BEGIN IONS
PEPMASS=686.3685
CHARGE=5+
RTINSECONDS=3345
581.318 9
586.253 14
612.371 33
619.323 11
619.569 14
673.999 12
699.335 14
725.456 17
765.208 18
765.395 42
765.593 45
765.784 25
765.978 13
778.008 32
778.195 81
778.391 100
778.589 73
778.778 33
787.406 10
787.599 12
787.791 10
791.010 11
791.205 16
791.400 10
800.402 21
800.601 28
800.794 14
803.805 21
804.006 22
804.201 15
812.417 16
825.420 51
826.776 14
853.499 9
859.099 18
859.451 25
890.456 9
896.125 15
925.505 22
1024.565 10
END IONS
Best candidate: LKGEALLQTPEC[Carbamidomethyl]EIKEEGKIHVLILHNC[Carbamidomethyl]R (prob. 0.90)
Mods: carbamidomethylation on C12 and carbamidomethylation on C28
Formula: C149H251N43O45S2
Error: -1.6 ppm
Explained intensity: 25%
Organism: Mus musculus
Precursor neutral mass: 3426.806 Da
Order not shown by the fragments: L1-L6, P10-K15, E16-I20, H26-R29
Ions assigned: 825.420 y20^3, 612.371 b6, 859.451 y14^2, 925.505 y7, 859.099 y21^3, 725.456 b7, 812.417 y6, 699.335 y5, 586.253 y4, 1024.565 y8, 581.318 y9^2, 853.499 b8

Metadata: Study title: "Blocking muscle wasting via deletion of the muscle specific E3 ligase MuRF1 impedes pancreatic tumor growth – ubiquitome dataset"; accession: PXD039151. The material is from Mus musculus. Conditions of this sample: material: tibialis anterior muscle (pooled); extract: diGly (K-ε-GG) ubiquitin remnant peptide enrichment. The protease here was trypsin. Instrument: Orbitrap Fusion Lumos (fragmentation by HCD).